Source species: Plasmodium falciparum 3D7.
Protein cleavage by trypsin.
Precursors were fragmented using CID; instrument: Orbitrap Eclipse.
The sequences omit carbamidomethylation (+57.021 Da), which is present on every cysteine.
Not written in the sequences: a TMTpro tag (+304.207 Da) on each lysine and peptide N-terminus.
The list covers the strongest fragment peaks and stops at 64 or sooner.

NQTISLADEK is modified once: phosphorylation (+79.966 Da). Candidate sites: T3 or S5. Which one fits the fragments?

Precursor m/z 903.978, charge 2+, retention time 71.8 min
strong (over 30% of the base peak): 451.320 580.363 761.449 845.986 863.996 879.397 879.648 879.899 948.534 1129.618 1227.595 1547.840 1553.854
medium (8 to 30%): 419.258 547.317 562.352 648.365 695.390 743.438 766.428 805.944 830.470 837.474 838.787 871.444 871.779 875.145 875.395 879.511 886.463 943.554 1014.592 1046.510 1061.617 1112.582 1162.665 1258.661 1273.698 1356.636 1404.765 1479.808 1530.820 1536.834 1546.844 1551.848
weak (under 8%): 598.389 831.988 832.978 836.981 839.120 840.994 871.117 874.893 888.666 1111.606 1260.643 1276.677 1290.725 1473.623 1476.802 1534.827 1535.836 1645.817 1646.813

The signal assigned to b3 at 648.365, b4 at 761.449 and y6 at 1046.510 is compatible with S5 and not with T3. The site is S5, and the peptide is written NQTIS[Phospho]LADEK.

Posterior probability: 0.99
Fragment annotation:
| m/z | ion |
|---|---|
| 451.320 | y1 |
| 580.363 | y2 |
| 695.390 | y3 |
| 766.428 | y4 |
| 879.511 | y5 |
| 1046.510 | y6 |
| 1260.643 | y8 |
| 419.258 | b1 |
| 547.317 | b2 |
| 648.365 | b3 |
| 761.449 | b4 |
| 1227.595 | b8 |
| 1356.636 | b9 |
| 562.352 | y2-H2O |
| 948.534 | y6-H3PO4 |
| 1061.617 | y7-H3PO4 |
| 1162.665 | y8-H3PO4 |
| 1290.725 | y9-H3PO4 |
| 743.438 | b4-H2O |
| 830.470 | b5-H3PO4 |
| 943.554 | b6-H3PO4 |
| 1014.592 | b7-H3PO4 |
| 1129.618 | b8-H3PO4 |
| 1258.661 | b9-H3PO4 |